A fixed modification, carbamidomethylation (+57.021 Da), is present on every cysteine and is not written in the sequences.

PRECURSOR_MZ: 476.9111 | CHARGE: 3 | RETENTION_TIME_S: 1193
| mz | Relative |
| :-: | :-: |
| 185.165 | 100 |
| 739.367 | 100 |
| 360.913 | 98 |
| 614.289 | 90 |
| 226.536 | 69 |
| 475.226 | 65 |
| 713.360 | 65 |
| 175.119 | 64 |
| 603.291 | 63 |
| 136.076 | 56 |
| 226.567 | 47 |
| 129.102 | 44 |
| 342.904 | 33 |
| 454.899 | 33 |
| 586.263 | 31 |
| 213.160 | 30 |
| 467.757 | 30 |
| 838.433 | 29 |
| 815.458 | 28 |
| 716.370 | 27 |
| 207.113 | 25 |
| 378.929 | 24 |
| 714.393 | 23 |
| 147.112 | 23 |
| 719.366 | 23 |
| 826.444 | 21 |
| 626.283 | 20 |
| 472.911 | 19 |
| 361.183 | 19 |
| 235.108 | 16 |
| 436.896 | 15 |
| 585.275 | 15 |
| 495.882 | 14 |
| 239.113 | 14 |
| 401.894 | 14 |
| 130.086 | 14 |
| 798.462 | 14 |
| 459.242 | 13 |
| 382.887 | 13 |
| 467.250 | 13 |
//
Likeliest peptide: QRAEEVLQNADR
Estimated probability: 0.99
PTMs: none
Molecular formula: C57H97N21O22
Error: -0.2 ppm
Backbone bonds with an ion: 6 of 11
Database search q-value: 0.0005
From protein: Fimbrin (FOMPIDRAFT_1026319, S8DKM7)
Residues whose order the peaks leave open: Q1-E5, A10-D11
Annotated peaks: y1 (175.119), y3 (361.183), y4 (475.226), y5-H2O (585.275), y5-NH3 (586.263), y5 (603.291), b5 (614.289), b6 (713.360), y6 (716.370), b7 (826.444)

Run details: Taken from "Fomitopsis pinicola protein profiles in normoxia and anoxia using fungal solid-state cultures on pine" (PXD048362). Biological source: Fomitopsis pinicola. Peptides were generated by digestion with trypsin. The spectra were recorded on Orbitrap Exploris 480.